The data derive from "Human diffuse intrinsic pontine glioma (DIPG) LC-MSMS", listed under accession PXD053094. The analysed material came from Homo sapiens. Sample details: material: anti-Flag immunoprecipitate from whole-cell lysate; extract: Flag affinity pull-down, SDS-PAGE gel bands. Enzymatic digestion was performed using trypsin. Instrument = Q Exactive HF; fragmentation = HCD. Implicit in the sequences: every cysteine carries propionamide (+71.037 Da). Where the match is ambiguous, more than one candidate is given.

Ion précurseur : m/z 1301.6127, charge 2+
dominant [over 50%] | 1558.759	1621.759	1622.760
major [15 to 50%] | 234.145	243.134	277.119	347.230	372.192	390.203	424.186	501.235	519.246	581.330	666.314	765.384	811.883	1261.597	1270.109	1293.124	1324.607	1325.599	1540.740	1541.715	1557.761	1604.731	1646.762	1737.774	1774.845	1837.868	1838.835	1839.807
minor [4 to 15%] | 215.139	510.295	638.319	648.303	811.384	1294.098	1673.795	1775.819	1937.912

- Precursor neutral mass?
  Take the m/z, subtract 1.00728, multiply what remains by 2, and you get 2601.211 Da.

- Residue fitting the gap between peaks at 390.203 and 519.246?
  The residue matching the gap of 129.043 is glutamate (E), residue mass 129.043.

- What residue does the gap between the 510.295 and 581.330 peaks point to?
  The difference is 71.035, which corresponds to alanine (A), residue mass 71.037.

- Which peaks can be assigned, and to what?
  y2 +SK = 234.145; y3 +L = 347.230; y4 +Y = 510.295; y5 +A = 581.330; y14 = 1621.759; y14^2 = 811.384; b2 +EL = 243.134; b3 +F = 390.203; b4 +E = 519.246; b5 +F = 666.314; b6 +V = 765.384; y14-CH4SO = 1557.761; y14-NH3 = 1604.731; b3-H2O = 372.192; b4-H2O = 501.235; b5-H2O = 648.303; a2 = 215.139; a5 = 638.319; internal-FEF = 424.186; y14-CH4SO M+1 = 1558.759; y14 M+1 = 1622.760

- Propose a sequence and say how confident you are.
  * ELFEFVTDPSITHENM[Oxidation]DAYLSK (99%)

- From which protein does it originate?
  Serine/threonine-protein kinase RIO1 (RIOK1, Q9BRS2), residues 380 to 401.

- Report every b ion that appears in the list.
  b2, b3, b4, b5 and b6.